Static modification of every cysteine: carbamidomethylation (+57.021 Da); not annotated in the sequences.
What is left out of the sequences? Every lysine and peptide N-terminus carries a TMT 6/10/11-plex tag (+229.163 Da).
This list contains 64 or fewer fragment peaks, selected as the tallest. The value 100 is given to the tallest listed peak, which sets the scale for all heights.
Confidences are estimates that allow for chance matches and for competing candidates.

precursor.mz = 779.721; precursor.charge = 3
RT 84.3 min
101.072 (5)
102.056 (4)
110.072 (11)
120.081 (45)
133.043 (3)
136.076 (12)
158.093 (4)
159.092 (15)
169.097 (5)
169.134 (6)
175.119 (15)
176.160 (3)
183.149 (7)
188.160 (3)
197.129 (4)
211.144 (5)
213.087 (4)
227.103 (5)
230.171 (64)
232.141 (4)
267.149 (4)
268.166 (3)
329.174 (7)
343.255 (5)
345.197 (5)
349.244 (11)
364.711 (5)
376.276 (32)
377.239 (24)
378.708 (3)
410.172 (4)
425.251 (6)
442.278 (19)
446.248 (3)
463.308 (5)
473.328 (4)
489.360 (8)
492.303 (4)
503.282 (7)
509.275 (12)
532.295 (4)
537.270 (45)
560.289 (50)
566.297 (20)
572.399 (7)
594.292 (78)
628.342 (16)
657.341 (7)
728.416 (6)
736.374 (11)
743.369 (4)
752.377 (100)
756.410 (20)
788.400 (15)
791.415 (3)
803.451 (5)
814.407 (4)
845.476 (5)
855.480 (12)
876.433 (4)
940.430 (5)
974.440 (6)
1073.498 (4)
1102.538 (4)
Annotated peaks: 230.171 intact tag | 560.289 b3 | 120.081 immonium F | 756.410 b5 | 442.278 y4 | 628.342 y6 | 175.119 y1 | 855.480 b6 | 657.341 b4 | 728.416 a5 | 425.251 y4-NH3 | 974.440 y9 | 345.197 b1 | 814.407 y8 | 743.369 y7 | 532.295 a3 | 102.056 immonium E | 232.141 y2 | 1073.498 y10 | 410.172 internal FFD | 158.093 y1-NH3 | 133.043 immonium C(cam) | 268.166 internal PLG | 446.248 b2
Sequence: DTNPVVFFDVCADGEPLGR 99%
Molecular formula: C100[13C]4H158N25[15N]O33S; Explained intensity: 38%; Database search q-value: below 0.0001; Source protein: E3 SUMO-protein ligase RanBP2 (Ranbp2, Q9ERU9); Protein positions: 2890-2908; Neutral mass: 2336.141 Da; Order not fixed by the main ion series: F7-D9, G14-E15, P16-L17

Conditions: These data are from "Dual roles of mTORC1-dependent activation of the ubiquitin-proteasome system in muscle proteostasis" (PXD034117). The specimen is from Mus musculus. Experimental condition: material: skeletal muscle. The digestion used trypsin. The peptides were measured on Q Exactive HF.